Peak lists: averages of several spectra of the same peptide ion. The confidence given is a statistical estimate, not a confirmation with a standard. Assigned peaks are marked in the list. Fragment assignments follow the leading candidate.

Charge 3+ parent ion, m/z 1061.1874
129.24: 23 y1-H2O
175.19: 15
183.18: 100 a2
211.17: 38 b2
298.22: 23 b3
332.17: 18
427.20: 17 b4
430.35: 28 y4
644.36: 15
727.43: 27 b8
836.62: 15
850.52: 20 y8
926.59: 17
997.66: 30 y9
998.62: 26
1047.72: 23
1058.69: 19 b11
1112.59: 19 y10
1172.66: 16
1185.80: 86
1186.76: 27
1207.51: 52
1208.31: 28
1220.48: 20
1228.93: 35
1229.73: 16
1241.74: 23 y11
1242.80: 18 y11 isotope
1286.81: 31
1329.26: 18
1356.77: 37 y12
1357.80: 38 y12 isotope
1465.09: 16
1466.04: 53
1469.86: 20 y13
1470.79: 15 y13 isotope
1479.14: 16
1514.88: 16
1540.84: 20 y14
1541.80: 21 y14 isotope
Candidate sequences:
  PISEGGGEPPHGK[+42.0106]LGWAIDEDFGSFEALVK (prob. 0.90)
Modifications: acetylation on K13; Theoretical neutral mass: 3180.5404 Da; Explained intensity: 49%; Cleavages seen: 13 of 29

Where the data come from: The sample derives from Zea mays. How were the ions fragmented? By HCD. Fragments were measured at unit resolution, so match them within 0.5 m/z.